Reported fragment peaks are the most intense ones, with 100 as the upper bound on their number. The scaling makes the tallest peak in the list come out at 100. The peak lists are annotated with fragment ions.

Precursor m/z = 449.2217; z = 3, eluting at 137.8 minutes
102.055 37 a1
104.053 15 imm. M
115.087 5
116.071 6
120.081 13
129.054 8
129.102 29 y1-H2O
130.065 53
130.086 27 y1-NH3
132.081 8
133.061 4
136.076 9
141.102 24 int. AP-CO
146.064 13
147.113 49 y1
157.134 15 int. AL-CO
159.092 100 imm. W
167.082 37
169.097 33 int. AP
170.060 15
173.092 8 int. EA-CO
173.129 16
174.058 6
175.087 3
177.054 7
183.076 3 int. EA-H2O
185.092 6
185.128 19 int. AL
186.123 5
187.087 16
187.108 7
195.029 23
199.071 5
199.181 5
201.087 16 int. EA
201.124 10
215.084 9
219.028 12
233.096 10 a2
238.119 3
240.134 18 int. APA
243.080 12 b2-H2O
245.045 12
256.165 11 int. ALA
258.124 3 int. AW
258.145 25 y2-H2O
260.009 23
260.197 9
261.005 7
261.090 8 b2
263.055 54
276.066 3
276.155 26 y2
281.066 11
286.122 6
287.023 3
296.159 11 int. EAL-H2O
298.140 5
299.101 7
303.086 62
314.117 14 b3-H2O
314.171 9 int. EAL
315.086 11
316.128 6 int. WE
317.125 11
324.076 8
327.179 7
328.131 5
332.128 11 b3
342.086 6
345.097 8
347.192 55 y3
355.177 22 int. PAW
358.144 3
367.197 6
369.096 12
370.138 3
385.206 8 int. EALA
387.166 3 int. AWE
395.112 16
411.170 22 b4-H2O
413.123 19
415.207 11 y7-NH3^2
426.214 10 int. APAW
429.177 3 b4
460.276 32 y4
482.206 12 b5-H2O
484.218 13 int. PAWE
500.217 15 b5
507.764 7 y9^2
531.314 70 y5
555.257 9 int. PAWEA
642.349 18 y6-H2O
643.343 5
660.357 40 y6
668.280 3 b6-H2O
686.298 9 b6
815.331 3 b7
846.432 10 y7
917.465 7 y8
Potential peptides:
#1 EMAPAWEALAEK (prob. 0.99)
Modifications: none
Formula: C60H92N14O19S
Precursor mass error: +3.6 ppm
Explained intensity: 60%
Bond coverage: 10 of 11
Precursor neutral mass: 1344.643 Da

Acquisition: In terms of species, the sample is from Homo sapiens. The sample: material: colorectal tissue, microdissected cells (FFPE); clinical group: cancer. The proteins had been digested by trypsin. Precursor fragmentation: HCD.